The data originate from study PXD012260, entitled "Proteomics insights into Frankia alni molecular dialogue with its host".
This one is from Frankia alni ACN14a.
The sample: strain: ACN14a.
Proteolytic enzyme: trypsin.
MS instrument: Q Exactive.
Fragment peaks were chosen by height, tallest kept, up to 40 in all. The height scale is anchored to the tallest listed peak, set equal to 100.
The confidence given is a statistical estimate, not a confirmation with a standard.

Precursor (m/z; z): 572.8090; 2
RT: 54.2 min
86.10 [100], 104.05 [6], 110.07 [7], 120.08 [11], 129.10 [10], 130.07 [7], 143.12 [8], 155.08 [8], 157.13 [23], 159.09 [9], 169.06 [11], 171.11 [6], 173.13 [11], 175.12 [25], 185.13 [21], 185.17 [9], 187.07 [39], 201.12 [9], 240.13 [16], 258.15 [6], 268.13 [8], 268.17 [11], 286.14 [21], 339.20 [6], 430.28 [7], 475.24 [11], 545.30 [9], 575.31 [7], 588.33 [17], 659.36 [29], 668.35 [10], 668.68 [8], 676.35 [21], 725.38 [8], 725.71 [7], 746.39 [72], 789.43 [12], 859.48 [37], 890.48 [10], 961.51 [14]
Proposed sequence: EGVLSALNWR (99%)
Modified residues: none; Molecular formula: C51H81N15O15; Calculated mass: 1143.6037 Da; Precursor error: -0.2 ppm; Backbone bonds with an ion: 7 of 9; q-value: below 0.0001; Precursor neutral mass: 1143.603 Da; Order not fixed by the main ion series: E1-G2, N8-W9
Explained peaks: 175.12 y1, 475.24 y3, 588.33 y4, 659.36 y5, 746.39 y6, 859.48 y7, 187.07 b2, 286.14 b3, 169.06 b2-H2O, 268.13 b3-H2O, 258.15 a3, 173.13 int. LS-CO, 201.12 int. LS, 86.10 imm L/I, 159.09 imm W
Probable second peptide in the scan: ALATIMDAIAR [z=2] - 185.13 b2, 430.28 y4, 545.30 y5, 676.35 y6, 789.43 y7, 890.48 y8, 961.51 y9